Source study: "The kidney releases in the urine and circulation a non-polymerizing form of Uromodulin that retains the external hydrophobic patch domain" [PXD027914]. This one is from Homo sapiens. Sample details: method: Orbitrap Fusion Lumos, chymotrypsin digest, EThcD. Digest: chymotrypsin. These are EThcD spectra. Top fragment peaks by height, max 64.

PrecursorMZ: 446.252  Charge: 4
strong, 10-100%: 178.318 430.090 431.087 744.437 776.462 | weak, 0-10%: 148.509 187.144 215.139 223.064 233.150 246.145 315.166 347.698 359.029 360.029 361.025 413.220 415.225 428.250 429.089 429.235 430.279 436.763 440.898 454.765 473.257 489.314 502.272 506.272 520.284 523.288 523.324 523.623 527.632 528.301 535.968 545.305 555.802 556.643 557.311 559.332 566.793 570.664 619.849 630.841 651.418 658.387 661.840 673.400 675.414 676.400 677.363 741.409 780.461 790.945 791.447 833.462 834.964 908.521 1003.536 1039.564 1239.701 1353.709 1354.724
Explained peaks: 744.437: z7; 520.284: c9++; 780.461: c7; 741.409: c13++; 619.849: c11++; 523.623: y14+++ M+1; 430.279: z4; 673.400: z6; 677.363: c12++; 556.643: c15+++; 215.139: b2; 523.288: y14+++; 523.324: c5; 630.841: z11++; 187.144: a2; 651.418: c6; 527.632: c14+++; 545.305: z5; 566.793: z10++; 908.521: c8; 1039.564: c9; 502.272: z9++; 791.447: c14++ M+1; 790.945: c14++; 1003.536: z9; 315.166: AKD internal; 555.802: c10++; 454.765: c8++; 1353.709: c12
Likeliest peptide: TIPPPKEQMAKDKVSL
ID confidence: 99%
Alternative assignments: none found
Modified residues: none; Formula: C79H136N20O24S; Intensity explained: 34%; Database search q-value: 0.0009; Measured neutral mass: 1780.979 Da; Residues the ladder does not order: T1-I2